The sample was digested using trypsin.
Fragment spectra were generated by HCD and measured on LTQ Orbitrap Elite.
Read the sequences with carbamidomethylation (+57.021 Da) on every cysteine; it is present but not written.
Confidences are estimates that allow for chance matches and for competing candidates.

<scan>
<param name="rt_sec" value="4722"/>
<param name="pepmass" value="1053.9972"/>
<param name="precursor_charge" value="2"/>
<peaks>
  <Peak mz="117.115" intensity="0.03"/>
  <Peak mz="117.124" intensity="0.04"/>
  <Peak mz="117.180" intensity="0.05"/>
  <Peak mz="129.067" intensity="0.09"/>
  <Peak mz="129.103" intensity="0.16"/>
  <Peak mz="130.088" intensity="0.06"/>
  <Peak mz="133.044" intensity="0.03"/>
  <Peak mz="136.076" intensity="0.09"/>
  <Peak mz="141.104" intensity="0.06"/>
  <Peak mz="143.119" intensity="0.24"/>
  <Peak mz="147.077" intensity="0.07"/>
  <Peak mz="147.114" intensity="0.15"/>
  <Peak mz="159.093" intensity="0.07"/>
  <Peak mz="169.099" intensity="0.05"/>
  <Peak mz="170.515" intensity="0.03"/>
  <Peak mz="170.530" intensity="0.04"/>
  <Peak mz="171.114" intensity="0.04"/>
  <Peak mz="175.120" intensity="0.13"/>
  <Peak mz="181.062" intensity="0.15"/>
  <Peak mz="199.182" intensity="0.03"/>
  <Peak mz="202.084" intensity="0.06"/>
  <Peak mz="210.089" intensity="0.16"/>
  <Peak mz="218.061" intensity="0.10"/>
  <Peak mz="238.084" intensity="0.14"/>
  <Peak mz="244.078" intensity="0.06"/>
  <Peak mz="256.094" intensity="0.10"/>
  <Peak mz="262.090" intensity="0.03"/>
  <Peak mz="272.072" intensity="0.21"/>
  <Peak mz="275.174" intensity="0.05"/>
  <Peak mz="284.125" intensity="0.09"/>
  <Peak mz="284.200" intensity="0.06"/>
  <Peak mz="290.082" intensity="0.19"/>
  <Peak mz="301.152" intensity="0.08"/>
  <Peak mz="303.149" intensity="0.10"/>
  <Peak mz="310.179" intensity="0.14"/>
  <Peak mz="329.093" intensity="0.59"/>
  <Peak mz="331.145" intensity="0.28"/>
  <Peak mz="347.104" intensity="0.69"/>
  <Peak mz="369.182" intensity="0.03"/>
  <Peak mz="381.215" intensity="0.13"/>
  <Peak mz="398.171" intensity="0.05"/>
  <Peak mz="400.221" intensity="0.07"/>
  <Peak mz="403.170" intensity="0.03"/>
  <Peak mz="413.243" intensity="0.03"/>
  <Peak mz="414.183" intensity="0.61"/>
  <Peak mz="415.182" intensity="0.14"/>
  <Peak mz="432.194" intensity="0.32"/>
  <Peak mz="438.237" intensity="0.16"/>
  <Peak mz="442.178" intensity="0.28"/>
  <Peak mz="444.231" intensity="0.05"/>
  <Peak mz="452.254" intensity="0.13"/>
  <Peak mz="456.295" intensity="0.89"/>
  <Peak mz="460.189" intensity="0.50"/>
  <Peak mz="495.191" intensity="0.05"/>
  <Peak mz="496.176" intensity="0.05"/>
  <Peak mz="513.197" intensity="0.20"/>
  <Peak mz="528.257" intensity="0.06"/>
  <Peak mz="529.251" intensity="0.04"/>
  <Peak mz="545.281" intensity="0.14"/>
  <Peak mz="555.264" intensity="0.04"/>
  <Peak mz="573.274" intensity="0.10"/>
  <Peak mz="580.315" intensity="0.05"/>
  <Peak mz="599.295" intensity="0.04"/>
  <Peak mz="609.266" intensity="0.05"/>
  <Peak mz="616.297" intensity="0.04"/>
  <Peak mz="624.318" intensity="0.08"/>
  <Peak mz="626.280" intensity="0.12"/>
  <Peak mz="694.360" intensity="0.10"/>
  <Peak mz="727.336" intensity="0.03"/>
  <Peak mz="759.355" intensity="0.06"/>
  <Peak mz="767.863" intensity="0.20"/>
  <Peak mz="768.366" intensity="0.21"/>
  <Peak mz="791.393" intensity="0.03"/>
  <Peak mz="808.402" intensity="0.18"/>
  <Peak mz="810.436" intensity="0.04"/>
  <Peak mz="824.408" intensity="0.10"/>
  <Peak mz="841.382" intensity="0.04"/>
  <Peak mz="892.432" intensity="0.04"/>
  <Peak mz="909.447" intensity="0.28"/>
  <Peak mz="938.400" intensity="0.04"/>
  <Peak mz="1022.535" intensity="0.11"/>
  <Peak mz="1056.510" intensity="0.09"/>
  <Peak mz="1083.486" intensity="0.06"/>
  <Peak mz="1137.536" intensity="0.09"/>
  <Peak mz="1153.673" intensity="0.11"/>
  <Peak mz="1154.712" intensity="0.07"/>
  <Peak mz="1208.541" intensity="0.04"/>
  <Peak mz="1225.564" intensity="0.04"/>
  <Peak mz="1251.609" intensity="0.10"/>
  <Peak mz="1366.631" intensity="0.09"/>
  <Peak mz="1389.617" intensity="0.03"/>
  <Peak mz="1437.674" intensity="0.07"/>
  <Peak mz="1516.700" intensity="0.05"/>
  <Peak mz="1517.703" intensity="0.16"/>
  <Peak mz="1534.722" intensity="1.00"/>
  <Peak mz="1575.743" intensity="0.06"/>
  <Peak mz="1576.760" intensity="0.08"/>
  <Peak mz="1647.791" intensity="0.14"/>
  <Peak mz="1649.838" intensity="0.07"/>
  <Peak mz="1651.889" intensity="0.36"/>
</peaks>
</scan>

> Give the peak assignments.
mz,ion
1534.72,y14
347.10,b3
329.09,b3-H2O
460.19,b4
432.19,a4
331.15,internal CGI
909.45,y8
442.18,b4-H2O
143.12,internal GI-CO
272.07,b2-H2O
768.37,y14++ iso1
513.20,internal PADND
767.86,y14++
290.08,b2
808.40,y7
1517.70,y14-NH3
129.10,y1-H2O
147.11,y1
310.18,y2
545.28,a5
381.22,y3
452.25,y4
626.28,internal PADNDI
1022.54,y9
573.27,b5
218.06,internal CG
824.41,y15++
1251.61,y11
694.36,y6
136.08,Imm-Y
1366.63,y12
284.13,internal PAD
1437.67,y13
141.10,internal PA-CO
284.20,internal GIL
759.36,y14-NH3++
130.09,y1-NH3
580.32,y5
444.23,internal CGIL
169.10,internal PA
398.17,internal PADN
1516.70,y14-H2O
171.11,internal GI
555.26,b5-H2O
262.09,a2
133.04,Imm-C(cam)

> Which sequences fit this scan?
- ECGILPADNDITNNQAAYK | 0.99

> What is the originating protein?
Uncharacterized protein (FOB64_005333, A0A8H6F0X5), residues 165 to 183.